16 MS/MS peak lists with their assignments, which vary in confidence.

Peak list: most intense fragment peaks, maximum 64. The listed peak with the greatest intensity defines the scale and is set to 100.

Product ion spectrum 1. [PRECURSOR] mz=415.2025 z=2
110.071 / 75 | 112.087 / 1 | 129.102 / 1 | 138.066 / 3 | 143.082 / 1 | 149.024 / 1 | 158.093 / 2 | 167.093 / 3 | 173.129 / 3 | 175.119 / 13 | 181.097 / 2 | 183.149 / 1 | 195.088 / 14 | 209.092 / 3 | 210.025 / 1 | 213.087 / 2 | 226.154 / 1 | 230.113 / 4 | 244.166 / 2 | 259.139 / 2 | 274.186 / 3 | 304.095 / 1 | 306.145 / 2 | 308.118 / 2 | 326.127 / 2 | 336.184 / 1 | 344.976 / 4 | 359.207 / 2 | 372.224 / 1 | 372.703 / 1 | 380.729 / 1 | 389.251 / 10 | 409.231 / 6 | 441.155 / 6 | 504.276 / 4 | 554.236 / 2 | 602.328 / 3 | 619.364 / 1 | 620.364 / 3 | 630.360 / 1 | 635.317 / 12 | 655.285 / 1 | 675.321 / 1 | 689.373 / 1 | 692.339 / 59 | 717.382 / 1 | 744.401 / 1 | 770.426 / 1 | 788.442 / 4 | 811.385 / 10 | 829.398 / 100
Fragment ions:
- 175.119: y1
- 389.251: y3
- 504.276: y4
- 635.317: y5
- 692.339: y6
- 195.088: b2
- 326.127: b3
- 441.155: b4
- 554.236: b5
- 655.285: b6
- 158.093: y1-NH3
- 259.139: y2-NH3
- 372.224: y3-NH3
- 308.118: b3-H2O
- 167.093: a2
- 829.398: parent
- 304.095: internal GMD
- 110.071: imm. H
- 112.087: imm. R-NH3
Leading candidate: HGMDLTR, very strong

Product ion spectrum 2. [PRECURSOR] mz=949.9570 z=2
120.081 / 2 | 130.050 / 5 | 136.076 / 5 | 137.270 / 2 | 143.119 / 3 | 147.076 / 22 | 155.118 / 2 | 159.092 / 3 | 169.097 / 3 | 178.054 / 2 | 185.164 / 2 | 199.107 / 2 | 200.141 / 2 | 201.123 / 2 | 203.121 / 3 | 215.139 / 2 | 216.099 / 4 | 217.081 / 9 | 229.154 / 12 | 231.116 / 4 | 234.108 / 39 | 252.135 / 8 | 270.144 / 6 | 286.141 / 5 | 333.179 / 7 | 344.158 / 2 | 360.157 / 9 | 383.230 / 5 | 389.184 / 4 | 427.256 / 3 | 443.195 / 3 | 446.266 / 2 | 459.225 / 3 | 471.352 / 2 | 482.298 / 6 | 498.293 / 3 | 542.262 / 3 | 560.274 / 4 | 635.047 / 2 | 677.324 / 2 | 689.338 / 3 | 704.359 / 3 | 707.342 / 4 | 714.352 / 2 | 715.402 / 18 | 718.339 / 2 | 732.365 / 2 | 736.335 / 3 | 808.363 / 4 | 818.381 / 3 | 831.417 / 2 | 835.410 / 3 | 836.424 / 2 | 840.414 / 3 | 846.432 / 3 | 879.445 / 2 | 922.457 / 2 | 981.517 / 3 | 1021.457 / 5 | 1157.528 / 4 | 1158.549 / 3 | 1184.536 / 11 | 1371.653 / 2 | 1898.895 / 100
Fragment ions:
- 147.076: y1
- 234.108: y2
- 333.179: y3
- 446.266: y4
- 715.402: y7
- 231.116: b2
- 360.157: b3
- 459.225: b4
- 560.274: b5
- 707.342: b6
- 835.410: b7
- 1021.457: b9
- 1184.536: b10
- 130.050: y1-NH3
- 216.099: y2-H2O
- 217.081: y2-NH3
- 542.262: b5-H2O
- 689.338: b6-H2O
- 818.381: b7-NH3
- 203.121: a2
- 169.097: internal PA
- 201.123: internal VT
- 215.139: internal TL
- 252.135: internal PAT-H2O
- 270.144: internal PAT
- 383.230: internal PATL
- 482.298: internal PATLV
- 120.081: imm. F
- 136.076: imm. Y
Leading candidate: VMEVTFQGEYPATLVSQ, strong

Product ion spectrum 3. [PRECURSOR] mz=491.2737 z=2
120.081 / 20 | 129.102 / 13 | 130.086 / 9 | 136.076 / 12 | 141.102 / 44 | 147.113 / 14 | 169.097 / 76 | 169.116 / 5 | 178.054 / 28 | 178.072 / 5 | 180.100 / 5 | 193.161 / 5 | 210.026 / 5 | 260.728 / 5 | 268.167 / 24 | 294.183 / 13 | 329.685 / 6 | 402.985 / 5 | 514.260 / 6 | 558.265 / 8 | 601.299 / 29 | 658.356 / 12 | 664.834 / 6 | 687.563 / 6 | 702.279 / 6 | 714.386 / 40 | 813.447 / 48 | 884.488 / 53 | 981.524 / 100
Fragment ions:
- 147.113: y1
- 294.183: y2
- 514.260: y4
- 601.299: y5
- 714.386: y6
- 813.447: y7
- 884.488: y8
- 169.097: b2
- 268.167: b3
- 129.102: y1-H2O
- 130.086: y1-NH3
- 141.102: a2
- 120.081: imm. F
- 136.076: imm. Y
Leading candidate: PAVLSGYFK, very strong

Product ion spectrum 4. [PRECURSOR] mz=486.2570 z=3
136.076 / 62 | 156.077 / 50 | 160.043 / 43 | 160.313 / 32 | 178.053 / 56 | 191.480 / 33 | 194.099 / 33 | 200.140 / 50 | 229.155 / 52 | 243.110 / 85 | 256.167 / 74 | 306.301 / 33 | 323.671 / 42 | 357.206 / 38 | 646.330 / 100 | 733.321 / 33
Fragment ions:
- 156.077: y1
- 243.110: y2
- 646.330: b5
- 323.671: b5²⁺
- 136.076: imm. Y
Leading candidate: YRPQTLNDLISH, moderate

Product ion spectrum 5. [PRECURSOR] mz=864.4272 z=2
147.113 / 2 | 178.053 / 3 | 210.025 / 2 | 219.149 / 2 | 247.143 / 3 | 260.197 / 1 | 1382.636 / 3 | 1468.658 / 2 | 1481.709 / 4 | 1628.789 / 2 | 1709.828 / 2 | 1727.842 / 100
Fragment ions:
- 147.113: y1
- 260.197: y2
- 1382.636: y13
- 1481.709: y14
- 1628.789: y15
- 247.143: b2
- 1468.658: b14
- 219.149: a2
- 1727.842: parent
Leading candidate: VFVGGLSPDTSEEQIK plus a sodium ion in place of a proton (+21.982 Da), site not determined, weak

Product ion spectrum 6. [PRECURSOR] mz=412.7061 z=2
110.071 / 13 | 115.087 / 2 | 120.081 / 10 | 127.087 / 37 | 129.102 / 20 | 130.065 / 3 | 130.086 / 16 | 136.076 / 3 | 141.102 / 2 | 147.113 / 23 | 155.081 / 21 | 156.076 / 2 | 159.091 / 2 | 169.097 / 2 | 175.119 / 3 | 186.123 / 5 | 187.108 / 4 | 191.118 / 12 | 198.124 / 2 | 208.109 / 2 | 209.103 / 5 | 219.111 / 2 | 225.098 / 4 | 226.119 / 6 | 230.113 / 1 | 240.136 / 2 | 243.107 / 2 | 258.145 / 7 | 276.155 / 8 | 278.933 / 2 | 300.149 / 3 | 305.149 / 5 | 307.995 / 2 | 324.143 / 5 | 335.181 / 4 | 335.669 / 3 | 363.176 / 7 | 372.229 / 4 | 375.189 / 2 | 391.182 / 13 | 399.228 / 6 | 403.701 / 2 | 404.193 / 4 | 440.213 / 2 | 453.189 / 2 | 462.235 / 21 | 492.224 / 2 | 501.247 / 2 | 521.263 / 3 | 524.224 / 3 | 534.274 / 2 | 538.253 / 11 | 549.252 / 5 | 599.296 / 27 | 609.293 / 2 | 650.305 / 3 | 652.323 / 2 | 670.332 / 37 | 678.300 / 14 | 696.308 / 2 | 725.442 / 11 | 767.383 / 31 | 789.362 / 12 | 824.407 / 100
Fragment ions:
- 147.113: y1
- 276.155: y2
- 462.235: y3
- 599.296: y4
- 300.149: y4²⁺
- 670.332: y5
- 335.669: y5²⁺
- 767.383: y6
- 155.081: b2
- 226.119: b3
- 363.176: b4
- 549.252: b5
- 678.300: b6
- 129.102: y1-H2O
- 130.086: y1-NH3
- 258.145: y2-H2O
- 652.323: y5-H2O
- 375.189: y6-H2O²⁺
- 208.109: b3-H2O
- 127.087: a2
- 198.124: a3
- 335.181: a4
- 521.263: a5
- 650.305: a6
- 403.701: parent-H2O²⁺
- 404.193: parent-NH3²⁺
- 824.407: parent
- 141.102: internal PA-CO
- 169.097: internal PA
- 209.103: internal AH
- 324.143: internal HW
- 453.189: internal HWE
- 524.224: internal AHWE
- 110.071: imm. H
- 159.091: imm. W
Leading candidate: GPAHWEK, very strong

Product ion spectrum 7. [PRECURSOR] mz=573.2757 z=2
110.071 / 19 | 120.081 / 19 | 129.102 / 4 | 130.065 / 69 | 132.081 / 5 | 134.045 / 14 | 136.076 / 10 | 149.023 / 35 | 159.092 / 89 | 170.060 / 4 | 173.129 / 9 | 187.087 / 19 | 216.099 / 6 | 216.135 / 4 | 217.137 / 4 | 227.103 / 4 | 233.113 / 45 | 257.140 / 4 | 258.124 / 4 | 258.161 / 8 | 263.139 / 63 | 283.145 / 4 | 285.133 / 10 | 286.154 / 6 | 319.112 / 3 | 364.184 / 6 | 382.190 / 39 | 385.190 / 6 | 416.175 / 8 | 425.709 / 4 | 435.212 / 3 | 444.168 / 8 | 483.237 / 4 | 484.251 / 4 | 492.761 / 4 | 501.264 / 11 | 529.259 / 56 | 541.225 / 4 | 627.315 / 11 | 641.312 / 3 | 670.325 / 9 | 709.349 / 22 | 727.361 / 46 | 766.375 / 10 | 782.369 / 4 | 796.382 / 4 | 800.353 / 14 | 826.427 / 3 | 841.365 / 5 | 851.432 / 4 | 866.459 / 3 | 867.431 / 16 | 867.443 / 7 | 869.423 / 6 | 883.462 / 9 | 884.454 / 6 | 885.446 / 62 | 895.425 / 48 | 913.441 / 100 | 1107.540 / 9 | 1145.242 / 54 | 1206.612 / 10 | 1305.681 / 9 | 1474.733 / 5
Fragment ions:
- 134.045: y1
- 233.113: y2
- 382.190: b3
- 529.259: b4
- 727.361: b6
- 364.184: b6²⁺
- 913.441: b7
- 709.349: b6-H2O
- 895.425: b7-H2O
- 217.137: a2
- 501.264: a4
- 885.446: a7
- 257.140: internal HF-CO
- 258.161: internal WV-CO
- 285.133: internal HF
- 286.154: internal WV
- 385.190: internal PTW
- 416.175: internal MHF
- 483.237: internal HFPT
- 110.071: imm. H
- 120.081: imm. F
- 159.092: imm. W
Leading candidate: IMHFPTWVD, very strong

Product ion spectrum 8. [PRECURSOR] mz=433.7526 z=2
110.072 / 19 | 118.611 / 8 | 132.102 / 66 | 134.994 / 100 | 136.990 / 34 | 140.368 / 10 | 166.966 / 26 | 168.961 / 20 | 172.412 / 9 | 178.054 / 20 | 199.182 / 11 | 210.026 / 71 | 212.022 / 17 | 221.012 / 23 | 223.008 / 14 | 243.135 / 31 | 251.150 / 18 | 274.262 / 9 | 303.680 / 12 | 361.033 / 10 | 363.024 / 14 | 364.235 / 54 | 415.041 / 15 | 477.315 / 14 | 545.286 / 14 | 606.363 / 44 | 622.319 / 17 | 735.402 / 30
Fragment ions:
- 132.102: y1
- 364.235: b3
- 477.315: b4
- 606.363: b5
- 303.680: b5²⁺
- 735.402: b6
- 243.135: y2-H2O
- 622.319: y5-H2O
- 199.182: a2
- 251.150: internal LH
- 110.072: imm. H
Leading candidate: LLHIEEL, weak; alternatively LLHLEEL, weak
The sequence fits with Ile and with Leu.

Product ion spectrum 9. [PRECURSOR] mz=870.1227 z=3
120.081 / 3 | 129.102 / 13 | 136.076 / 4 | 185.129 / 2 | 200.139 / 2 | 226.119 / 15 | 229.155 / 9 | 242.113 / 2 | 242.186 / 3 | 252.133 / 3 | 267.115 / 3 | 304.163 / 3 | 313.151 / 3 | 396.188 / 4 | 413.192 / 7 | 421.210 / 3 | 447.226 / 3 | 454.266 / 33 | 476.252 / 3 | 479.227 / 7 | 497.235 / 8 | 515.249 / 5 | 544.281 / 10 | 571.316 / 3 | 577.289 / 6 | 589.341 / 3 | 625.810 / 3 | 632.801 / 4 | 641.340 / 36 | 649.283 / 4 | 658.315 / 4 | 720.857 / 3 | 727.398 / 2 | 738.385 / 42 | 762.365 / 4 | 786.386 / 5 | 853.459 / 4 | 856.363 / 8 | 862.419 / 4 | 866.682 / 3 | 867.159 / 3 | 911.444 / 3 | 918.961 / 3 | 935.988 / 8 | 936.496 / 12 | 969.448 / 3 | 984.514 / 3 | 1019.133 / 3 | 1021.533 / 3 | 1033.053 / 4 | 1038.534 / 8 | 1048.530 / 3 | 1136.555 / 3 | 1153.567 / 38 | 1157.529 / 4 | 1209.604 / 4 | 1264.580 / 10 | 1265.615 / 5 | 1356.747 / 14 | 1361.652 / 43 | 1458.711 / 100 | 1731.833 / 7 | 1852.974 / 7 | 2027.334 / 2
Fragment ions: none made
Leading candidate: unknown

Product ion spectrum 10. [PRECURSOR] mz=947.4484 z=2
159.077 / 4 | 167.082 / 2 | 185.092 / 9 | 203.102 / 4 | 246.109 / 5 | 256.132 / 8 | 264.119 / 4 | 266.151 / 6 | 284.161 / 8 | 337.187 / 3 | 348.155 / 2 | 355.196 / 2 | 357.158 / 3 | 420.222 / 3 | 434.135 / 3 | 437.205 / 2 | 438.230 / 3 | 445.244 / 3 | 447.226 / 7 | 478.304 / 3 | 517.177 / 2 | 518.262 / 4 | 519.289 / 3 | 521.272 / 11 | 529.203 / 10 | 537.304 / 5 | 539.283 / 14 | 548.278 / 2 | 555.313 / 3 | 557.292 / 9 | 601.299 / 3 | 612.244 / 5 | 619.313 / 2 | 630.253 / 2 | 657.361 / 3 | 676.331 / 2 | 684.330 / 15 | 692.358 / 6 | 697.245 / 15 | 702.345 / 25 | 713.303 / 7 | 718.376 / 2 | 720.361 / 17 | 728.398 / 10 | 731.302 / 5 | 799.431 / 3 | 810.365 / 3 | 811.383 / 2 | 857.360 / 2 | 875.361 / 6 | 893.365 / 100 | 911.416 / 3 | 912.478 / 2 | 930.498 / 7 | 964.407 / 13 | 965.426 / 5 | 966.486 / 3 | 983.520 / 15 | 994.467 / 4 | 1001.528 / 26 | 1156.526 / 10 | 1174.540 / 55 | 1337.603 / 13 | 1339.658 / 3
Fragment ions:
- 264.119: y3
- 697.245: y7
- 893.365: y9
- 964.407: y10
- 1174.540: y12
- 1337.603: y13
- 203.102: b2
- 557.292: b6
- 720.361: b7
- 930.498: b9
- 1001.528: b10
- 246.109: y3-H2O
- 875.361: y9-H2O
- 1156.526: y12-H2O
- 185.092: b2-H2O
- 256.132: b3-H2O
- 539.283: b6-H2O
- 702.345: b7-H2O
- 912.478: b9-H2O
- 983.520: b10-H2O
- 1339.658: b13-H2O
- 692.358: a7
- 159.077: internal TG
- 266.151: internal PSV-H2O
- 284.161: internal PSV
- 355.196: internal APSV
- 357.158: internal PVC[Carbamidomethyl]
- 434.135: internal C[Carbamidomethyl]GDT
- 445.244: internal YPLA
- 447.226: internal PSVY
- 478.304: internal PLAPV
- 630.253: internal PVC[Carbamidomethyl]GDT
- 657.361: internal PSVYPL
Leading candidate: TTAPSVYPLAPVC[Carbamidomethyl]GDTTGS, strong

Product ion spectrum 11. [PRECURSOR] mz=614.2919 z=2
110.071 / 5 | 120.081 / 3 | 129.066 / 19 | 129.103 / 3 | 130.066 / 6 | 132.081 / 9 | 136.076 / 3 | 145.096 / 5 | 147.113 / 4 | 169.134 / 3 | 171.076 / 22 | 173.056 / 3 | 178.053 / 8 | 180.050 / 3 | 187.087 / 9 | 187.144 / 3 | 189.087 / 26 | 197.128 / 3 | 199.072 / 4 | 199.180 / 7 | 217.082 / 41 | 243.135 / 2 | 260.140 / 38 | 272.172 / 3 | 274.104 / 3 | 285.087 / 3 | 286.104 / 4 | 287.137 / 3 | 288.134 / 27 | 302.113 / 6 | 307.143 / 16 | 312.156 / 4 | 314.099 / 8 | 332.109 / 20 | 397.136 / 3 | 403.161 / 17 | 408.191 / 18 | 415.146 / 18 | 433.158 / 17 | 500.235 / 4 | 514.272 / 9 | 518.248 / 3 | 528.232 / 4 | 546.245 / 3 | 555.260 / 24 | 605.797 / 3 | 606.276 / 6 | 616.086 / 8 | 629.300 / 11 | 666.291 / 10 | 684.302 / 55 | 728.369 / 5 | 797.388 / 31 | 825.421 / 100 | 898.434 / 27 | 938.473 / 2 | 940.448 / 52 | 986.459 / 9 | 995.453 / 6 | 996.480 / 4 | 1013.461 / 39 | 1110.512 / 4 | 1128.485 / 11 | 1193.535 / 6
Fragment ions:
- 272.172: y2
- 514.272: y4
- 629.300: y5
- 728.369: y6
- 825.421: y7
- 940.448: y8
- 288.134: b2
- 403.161: b3
- 555.260: y9-NH3²⁺
- 260.140: a2
- 312.156: internal DPV
Leading candidate: TWDPVDQNPR, very strong

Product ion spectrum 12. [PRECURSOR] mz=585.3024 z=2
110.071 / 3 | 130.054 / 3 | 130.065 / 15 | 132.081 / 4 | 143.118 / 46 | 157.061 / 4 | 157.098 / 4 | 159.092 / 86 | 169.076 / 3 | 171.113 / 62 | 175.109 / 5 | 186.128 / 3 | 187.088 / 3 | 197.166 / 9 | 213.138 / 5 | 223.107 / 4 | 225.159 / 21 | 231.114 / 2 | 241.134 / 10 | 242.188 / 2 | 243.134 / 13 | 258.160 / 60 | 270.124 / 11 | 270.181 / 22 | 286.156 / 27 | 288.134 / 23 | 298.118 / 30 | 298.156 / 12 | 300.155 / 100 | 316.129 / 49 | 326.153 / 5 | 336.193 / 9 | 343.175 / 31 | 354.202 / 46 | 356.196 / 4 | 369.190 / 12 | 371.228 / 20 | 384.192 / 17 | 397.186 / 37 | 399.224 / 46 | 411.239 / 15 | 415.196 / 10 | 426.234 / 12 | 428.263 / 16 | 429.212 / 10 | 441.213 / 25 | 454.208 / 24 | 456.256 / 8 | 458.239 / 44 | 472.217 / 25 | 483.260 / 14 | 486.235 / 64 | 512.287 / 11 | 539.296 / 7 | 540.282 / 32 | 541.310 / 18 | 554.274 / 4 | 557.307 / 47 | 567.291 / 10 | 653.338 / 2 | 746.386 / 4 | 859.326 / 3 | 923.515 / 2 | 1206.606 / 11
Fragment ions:
- 298.156: y3
- 411.239: y4
- 540.282: y5
- 243.134: b2
- 371.228: b3
- 326.153: y6-NH3²⁺
- 354.202: b3-NH3
- 110.071: imm. H
Leading candidate: IEKMQELHAA, weak

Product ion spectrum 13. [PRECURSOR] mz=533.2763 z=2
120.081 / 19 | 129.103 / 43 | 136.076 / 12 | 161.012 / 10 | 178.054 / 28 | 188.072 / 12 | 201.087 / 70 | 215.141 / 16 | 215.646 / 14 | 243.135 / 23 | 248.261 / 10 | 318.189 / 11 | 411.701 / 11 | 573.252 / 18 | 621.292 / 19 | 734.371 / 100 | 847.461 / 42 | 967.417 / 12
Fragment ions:
- 621.292: b5
- 734.371: b6
- 847.461: b7
- 201.087: y2-H2O
- 215.141: internal EI-CO
- 243.135: internal EI
- 120.081: imm. F
Leading candidate: KFESEILEA, strong

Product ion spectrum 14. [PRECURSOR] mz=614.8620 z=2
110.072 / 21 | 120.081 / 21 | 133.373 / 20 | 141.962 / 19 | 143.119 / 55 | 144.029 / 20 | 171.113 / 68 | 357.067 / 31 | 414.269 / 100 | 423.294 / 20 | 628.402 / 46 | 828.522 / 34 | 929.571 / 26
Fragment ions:
- 414.269: y4
- 628.402: y6
- 828.522: y8
- 929.571: y9
- 171.113: b2
- 143.119: a2
Leading candidate: VAETSLTIPGIK, strong

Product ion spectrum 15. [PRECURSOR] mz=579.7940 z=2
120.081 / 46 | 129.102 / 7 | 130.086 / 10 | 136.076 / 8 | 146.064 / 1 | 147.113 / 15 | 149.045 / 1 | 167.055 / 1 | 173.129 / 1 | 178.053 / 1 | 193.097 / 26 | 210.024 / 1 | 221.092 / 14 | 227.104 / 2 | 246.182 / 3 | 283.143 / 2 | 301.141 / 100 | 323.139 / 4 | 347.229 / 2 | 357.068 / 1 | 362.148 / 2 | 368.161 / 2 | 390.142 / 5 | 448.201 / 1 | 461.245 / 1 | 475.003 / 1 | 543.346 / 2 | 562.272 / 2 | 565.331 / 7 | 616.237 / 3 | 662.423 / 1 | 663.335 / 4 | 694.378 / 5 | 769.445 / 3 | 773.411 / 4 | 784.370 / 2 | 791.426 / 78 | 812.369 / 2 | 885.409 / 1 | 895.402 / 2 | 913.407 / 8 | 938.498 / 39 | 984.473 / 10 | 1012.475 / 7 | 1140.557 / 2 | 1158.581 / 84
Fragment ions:
- 147.113: y1
- 246.182: y2
- 347.229: y3
- 543.346: y5
- 694.378: y6
- 791.426: y7
- 938.498: y8
- 221.092: b2
- 368.161: b3
- 616.237: b5
- 913.407: b8
- 1012.475: b9
- 129.102: y1-H2O
- 130.086: y1-NH3
- 773.411: y7-H2O
- 895.402: b8-H2O
- 193.097: a2
- 885.409: a8
- 1158.581: parent
- 120.081: imm. F
- 136.076: imm. Y
Leading candidate: GYFPEPVTVK, carrying a sodium ion in place of a proton (+21.982 Da) at an undetermined site, strong

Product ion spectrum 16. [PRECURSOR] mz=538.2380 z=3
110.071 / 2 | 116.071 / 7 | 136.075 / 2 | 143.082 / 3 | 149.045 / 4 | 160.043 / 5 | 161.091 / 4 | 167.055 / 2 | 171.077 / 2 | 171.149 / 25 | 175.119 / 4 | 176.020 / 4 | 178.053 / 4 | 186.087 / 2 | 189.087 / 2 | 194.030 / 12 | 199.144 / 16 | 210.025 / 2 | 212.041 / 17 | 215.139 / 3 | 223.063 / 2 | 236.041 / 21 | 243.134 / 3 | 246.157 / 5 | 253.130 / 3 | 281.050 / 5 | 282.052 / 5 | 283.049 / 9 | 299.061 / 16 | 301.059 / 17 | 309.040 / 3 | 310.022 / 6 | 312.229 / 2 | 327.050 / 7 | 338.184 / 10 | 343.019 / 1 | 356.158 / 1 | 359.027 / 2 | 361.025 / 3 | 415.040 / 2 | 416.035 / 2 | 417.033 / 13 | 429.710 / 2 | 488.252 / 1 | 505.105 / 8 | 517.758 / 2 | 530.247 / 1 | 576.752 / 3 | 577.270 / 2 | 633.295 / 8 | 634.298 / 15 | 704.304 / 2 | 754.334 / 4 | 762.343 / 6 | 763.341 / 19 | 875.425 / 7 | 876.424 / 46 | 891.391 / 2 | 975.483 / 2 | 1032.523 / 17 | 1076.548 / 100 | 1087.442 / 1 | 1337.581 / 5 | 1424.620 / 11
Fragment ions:
- 175.119: y1
- 338.184: y2
- 754.334: y6
- 891.391: y7
- 576.752: y9²⁺
- 1337.581: y11
- 1424.620: y12
- 763.341: y13²⁺
- 189.087: b2
- 171.077: b2-H2O
- 704.304: b7-H2O
- 161.091: a2
- 110.071: imm. H
- 136.075: imm. Y
Leading candidate: STSGQNFHSDVDYR, strong

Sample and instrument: The sample was taken from Homo sapiens. The study asks how the ubiquitin ligase adaptor SPOP modifies ZMYND8 in clear cell renal cell carcinoma and drives mTOR inhibitor resistance. For this dataset, tagged ZMYND8 was co-expressed with ubiquitin and SPOP in 293T cells and immunopurified (anti-HA or anti-Flag) to map ubiquitination sites. Protease used: trypsin. For these measurements the instrument was LTQ Orbitrap Elite. Fragment peaks have been charge-reduced to 1+ wherever their charge could be determined.